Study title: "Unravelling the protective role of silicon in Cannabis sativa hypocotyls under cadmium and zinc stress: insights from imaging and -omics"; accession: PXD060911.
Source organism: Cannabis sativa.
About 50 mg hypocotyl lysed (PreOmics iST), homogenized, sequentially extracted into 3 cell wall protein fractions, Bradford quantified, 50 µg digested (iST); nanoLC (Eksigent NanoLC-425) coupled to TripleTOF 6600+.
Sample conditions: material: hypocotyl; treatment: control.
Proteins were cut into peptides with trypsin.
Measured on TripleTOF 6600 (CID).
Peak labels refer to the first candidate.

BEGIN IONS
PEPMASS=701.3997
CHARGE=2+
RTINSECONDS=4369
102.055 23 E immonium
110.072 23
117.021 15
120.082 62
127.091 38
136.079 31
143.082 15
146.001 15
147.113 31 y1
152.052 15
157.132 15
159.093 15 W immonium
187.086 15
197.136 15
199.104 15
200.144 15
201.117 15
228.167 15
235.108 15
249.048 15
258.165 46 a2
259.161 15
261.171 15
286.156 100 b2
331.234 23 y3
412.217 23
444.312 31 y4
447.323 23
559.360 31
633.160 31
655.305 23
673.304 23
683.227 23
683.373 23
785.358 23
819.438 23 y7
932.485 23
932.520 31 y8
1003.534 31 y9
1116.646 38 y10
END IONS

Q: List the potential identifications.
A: VWLAIMEDLLAK
Confidence: very strong, 99%

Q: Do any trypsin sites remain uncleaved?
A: The peptide contains none.

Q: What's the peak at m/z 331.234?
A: The peak at m/z 331.234 comes from y3, that is, the last 3 residues (LAK), charge 1+.

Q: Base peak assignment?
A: What appears at m/z 286.156 is b2, namely the first 2 residues (VW), charge 1+.